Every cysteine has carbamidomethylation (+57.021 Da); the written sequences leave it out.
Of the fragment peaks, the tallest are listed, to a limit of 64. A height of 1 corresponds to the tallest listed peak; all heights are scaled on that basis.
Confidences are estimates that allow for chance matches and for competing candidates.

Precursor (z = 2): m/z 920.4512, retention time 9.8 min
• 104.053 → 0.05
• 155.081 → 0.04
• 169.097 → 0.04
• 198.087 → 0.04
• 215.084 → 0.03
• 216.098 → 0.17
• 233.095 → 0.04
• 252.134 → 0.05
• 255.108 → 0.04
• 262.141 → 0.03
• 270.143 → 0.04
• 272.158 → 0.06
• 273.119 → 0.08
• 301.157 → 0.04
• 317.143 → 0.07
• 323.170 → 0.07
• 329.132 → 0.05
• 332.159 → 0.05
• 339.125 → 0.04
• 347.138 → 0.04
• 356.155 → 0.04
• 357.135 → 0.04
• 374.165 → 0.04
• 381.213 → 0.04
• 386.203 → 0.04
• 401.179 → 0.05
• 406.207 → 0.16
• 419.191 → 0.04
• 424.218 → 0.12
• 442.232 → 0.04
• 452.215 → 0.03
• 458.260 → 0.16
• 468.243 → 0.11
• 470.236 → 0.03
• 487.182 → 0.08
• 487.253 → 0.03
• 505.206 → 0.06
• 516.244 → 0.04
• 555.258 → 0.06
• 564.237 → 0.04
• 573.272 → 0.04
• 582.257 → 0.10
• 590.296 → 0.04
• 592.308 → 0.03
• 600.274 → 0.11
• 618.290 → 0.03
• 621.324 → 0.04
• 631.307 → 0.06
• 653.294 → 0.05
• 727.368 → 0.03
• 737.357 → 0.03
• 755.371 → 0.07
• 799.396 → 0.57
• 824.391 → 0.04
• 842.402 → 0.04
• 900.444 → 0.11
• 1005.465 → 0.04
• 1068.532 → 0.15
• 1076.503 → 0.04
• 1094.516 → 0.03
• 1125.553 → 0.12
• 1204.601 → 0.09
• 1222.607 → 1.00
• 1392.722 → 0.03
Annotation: {"1222.607": "y12", "799.396": "y7", "216.098": "internal-TN", "1068.532": "y10", "1125.553": "y11", "424.218": "internal-PGPAT", "600.274": "b6-H2O", "468.243": "y4", "900.444": "y8", "582.257": "internal-PAYSY", "1204.601": "y12-H2O", "273.119": "internal-NTG", "323.170": "internal-PGPA", "317.143": "internal-TNT", "631.307": "y5", "272.158": "internal-TGL", "505.206": "b5", "252.134": "internal-PGP", "653.294": "internal-PAYSYA", "104.053": "imm(M)", "332.159": "internal-PAY", "374.165": "internal-TNTG", "590.296": "a6", "233.095": "b2", "419.191": "internal-PAYS", "198.087": "internal-TN-H2O", "381.213": "y3", "255.108": "internal-NTG-H2O", "347.138": "b3", "270.143": "internal-PAT", "169.097": "internal-PA", "386.203": "internal-NTGL", "155.081": "internal-PG", "1392.722": "y14", "215.084": "b2-H2O", "618.290": "b6"}
Proposed peptide: MTNTGLPGPATPAYSYAK (99%)
Calculated monoisotopic mass: 1838.8873 Da | Precursor error: +0.3 ppm | Share of listed intensity explained: 73% | Cleavages seen: 12 of 17 | Neutral mass: 1838.888 Da | Order taken from the database: M1-T2, P9-A10, P12-A13, Y16-K18

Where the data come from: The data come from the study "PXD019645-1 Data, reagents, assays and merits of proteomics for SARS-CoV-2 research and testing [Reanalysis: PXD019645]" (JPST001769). Digestion was done with trypsin. Source instrument: Orbitrap Fusion Lumos.